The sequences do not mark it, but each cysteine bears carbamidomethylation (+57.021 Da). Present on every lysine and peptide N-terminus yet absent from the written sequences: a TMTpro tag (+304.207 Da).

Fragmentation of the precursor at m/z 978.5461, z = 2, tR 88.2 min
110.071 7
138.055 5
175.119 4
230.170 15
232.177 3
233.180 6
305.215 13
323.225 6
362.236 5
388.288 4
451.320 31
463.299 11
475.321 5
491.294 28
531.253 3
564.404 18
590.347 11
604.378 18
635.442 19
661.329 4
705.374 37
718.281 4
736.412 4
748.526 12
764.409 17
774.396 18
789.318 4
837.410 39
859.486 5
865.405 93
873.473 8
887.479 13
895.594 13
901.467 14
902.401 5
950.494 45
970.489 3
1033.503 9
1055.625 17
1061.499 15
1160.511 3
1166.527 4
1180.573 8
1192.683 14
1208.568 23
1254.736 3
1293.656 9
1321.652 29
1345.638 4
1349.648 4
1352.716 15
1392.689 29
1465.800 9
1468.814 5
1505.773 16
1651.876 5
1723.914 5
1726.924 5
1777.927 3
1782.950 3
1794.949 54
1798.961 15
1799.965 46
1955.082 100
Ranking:
- WICHCFLALK - 0.99
Modified residues: only the fixed ones
Molecular formula: C79[13C]14H144N18[15N]4O19S2
Error: +0.3 ppm
Cleavages seen: 9 of 9
Species: Rattus norvegicus
Order not fixed by the main ion series: none
Fragment ions:
  110.071 Imm-H
  305.215 intact tag
  451.320 y1
  463.299 a1
  491.294 b1
  531.253 b5²⁺
  564.404 y2
  604.378 b2
  635.442 y3
  661.329 b7²⁺
  736.412 a3
  748.526 y4
  764.409 b3
  873.473 a4
  895.594 y5
  901.467 b4
  1033.503 a5
  1055.625 y6
  1061.499 b5
  1180.573 a6
  1192.683 y7
  1208.568 b6
  1293.656 a7
  1321.652 b7
  1352.716 y8
  1392.689 b8
  1465.800 y9
  1505.773 b9

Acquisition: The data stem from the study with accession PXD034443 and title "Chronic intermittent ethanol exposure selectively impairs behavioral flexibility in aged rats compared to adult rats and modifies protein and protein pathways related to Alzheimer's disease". The sample comes from Rattus norvegicus. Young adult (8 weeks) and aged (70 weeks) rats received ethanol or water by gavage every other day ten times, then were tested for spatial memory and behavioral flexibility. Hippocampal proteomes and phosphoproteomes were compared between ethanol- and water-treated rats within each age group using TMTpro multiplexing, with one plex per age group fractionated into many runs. Recorded for this sample: material: hippocampus; time: young adult (8 weeks old at start); tmt mix: ethanol gavage and water gavage rats; fraction: 2. The proteins were cleaved with trypsin. Spectra from Q Exactive HF.